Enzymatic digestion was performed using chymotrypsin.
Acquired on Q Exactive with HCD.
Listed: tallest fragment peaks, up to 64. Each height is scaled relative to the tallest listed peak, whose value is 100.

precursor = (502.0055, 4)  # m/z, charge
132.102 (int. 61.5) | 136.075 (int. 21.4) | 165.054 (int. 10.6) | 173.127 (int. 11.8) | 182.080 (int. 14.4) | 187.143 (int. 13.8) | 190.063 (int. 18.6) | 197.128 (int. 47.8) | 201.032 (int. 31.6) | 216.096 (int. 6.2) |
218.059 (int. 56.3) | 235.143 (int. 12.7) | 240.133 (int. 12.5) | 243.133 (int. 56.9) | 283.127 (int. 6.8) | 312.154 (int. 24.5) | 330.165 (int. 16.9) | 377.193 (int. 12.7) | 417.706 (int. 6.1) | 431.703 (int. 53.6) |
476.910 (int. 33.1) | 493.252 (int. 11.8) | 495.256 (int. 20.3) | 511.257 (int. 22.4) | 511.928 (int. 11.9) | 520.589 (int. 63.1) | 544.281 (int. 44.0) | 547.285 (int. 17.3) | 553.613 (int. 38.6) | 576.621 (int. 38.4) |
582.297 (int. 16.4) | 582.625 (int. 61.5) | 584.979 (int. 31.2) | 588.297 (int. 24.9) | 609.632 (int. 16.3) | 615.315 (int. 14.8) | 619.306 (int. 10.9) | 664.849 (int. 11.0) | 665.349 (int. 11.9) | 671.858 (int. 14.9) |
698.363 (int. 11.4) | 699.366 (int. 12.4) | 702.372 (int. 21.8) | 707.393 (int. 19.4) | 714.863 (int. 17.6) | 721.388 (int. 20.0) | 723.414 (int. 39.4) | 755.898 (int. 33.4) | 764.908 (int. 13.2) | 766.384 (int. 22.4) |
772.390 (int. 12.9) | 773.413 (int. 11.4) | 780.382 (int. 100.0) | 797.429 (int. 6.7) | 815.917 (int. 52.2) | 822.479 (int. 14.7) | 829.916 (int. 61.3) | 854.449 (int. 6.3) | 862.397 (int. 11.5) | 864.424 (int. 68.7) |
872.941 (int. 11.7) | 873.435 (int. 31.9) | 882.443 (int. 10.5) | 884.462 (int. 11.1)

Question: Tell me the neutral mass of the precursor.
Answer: 2003.993 Da, found by subtracting 1.00728 from the m/z and multiplying the difference by 4.

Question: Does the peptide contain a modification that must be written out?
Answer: Yes. Mods: carbamidomethylation on C2 and carbamidomethylation on C7.

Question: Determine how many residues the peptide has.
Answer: Number of residues: 17.

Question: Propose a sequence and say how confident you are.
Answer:
* GC(cam)ISRKC(cam)PAIREMVSQL (99%)

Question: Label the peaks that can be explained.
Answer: 132.10 is y1, 190.06 is a2, 216.10 is internal SQ, 218.06 is b2, 243.13 is y2-NH3, 330.17 is y3-NH3, 431.70 is b7++, 476.91 is b12+++, 520.59 is b13+++, 553.61 is b14+++, 582.63 is b15+++, 698.36 is internal PAIREM, 702.37 is b6, 714.86 is b12++, 780.38 is b13++, 829.92 is b14++, 862.40 is b7, 864.42 is b15-H2O++, 873.44 is b15++